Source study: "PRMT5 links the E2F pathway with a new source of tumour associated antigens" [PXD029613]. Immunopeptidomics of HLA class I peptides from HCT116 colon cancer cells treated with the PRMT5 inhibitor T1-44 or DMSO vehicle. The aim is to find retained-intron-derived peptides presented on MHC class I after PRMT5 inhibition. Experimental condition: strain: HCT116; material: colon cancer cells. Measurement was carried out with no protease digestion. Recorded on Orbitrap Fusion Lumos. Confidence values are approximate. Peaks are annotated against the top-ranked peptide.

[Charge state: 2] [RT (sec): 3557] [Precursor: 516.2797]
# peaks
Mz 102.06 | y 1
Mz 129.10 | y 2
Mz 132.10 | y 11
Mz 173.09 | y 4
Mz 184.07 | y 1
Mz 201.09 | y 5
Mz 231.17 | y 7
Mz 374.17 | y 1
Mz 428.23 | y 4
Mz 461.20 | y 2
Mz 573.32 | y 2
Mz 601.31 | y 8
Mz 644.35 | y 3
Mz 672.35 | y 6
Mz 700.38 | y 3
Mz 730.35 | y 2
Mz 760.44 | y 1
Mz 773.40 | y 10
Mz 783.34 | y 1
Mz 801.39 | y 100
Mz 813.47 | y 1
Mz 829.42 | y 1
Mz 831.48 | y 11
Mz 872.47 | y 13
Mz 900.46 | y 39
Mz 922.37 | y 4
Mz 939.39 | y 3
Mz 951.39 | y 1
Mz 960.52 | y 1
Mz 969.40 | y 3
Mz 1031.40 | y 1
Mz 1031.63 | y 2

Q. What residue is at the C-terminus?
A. Leucine or isoleucine (L/I).

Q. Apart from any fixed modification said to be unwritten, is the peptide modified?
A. No, there is none to report.

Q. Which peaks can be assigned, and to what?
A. E immonium 102.06; y1 132.10; a2 173.09; b2 201.09; y2 231.17; int(PFE) 374.17; b4 428.23; a6 644.35; b6 672.35; y6 760.44; a7 773.40; b7 801.39; y7-18 813.47; y7 831.48; a8 872.47; b8 900.46; y8 960.52

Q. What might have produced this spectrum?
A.
- AEARPFEVL [secure]

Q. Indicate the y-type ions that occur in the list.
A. y1, y2, y6, y7 and y8.

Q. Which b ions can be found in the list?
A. b2, b4, b6, b7 and b8.

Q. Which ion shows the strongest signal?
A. The peak at m/z 801.39 is b7: the first 7 residues (AEARPFE), charge 1+.